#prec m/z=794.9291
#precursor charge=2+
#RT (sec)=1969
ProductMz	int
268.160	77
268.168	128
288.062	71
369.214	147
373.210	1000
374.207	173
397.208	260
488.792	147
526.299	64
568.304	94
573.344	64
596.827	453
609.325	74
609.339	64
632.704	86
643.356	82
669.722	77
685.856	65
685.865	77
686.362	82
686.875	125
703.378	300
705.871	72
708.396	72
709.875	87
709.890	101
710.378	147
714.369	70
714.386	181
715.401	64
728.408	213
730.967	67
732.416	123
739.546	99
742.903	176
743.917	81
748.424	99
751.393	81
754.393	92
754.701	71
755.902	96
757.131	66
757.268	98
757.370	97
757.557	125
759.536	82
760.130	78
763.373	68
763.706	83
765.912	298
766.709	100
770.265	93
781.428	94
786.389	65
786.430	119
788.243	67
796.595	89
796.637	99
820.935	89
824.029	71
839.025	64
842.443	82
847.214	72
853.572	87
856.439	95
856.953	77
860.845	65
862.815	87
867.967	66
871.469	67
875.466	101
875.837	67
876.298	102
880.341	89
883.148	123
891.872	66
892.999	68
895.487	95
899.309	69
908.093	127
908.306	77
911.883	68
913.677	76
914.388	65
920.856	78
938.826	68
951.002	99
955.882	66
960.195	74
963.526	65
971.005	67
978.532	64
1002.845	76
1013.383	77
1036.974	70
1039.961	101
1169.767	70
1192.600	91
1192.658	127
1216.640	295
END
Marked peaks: 373.210 = y4, 714.386 = y7 +PPF, 842.443 = y8 +Q, 1192.658 = y11 +PPR, 596.827 = y11^2+, 709.875 = y13^2+ +PE, 268.168 = b3 +LGP, 397.208 = b4 +E, 374.207 = b7^2+ +PPR, 875.466 = b8 +Q, 1216.640 = b11 +PPF, 685.865 = b13^2+ +PG, 369.214 = a4, 786.430 = precursor-NH3^2+, 609.339 = int PPFPGL, 686.362 = b13^2+ isotope, 710.378 = y13^2+ isotope
Putative IDs:
- LGPEPPRQPPFPGLS 0.99
Modifications: none | Chemical formula: C74H113N19O20 | Monoisotopic mass: 1587.8409 Da | Precursor mass error: +1.7 ppm | Share of listed intensity explained: 32% | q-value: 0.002 | Species: Mus musculus

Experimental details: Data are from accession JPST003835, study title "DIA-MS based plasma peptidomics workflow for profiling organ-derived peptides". Source organism: Mus musculus. Conditions of this sample: material: kidney; extract: endogenous peptide extract. The experiment did not involve protease digestion of the sample. Analysis was carried out on timsTOF HT.